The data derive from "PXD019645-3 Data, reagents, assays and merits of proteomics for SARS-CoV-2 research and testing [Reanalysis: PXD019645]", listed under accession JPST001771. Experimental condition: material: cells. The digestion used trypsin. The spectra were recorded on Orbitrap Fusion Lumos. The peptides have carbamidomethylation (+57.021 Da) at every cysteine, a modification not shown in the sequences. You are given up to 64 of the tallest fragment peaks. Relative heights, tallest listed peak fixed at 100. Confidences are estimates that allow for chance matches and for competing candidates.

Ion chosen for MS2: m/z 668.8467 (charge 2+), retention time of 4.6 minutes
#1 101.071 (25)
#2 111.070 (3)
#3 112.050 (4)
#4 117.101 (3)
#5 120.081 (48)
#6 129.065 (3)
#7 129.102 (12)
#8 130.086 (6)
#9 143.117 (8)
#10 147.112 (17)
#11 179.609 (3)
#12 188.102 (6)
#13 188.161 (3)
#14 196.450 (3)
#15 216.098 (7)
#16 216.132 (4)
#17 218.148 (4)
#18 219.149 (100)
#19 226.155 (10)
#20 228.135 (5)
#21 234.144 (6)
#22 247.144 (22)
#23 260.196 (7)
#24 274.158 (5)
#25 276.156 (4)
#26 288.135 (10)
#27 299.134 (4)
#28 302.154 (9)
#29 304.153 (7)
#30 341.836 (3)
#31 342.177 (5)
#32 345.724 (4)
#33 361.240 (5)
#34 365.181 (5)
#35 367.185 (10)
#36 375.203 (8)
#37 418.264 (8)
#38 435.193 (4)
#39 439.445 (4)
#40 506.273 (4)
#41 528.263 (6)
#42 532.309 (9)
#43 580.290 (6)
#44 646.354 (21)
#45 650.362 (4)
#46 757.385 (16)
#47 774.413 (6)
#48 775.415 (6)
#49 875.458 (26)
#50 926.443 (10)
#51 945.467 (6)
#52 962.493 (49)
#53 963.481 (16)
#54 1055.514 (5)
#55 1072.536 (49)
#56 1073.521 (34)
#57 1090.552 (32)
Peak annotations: immonium Q (101.07); immonium F (120.08); y1-H2O (129.10); y1-NH3 (130.09); y1 (147.11); internal-QS-CO (188.10); internal-QS (216.10); a2 (219.15); internal-VQ (228.14); b2 (247.14); y2 (260.20); y3 (361.24); b3 (375.20); y4 (418.26); y5 (532.31); y6 (646.35); y7-NH3 (757.39); y7 (774.41); y8 (875.46); y9-NH3 (945.47); y9 (962.49); y10-H2O (1072.54); y10-NH3 (1073.52); y10 (1090.55)
Proposed peptides:
1. FVQSTQNNGTLK (confidence 99%)
Precursor mass error: +0.4 ppm; Bonds covered: 10 of 11; Precursor neutral mass: 1335.679 Da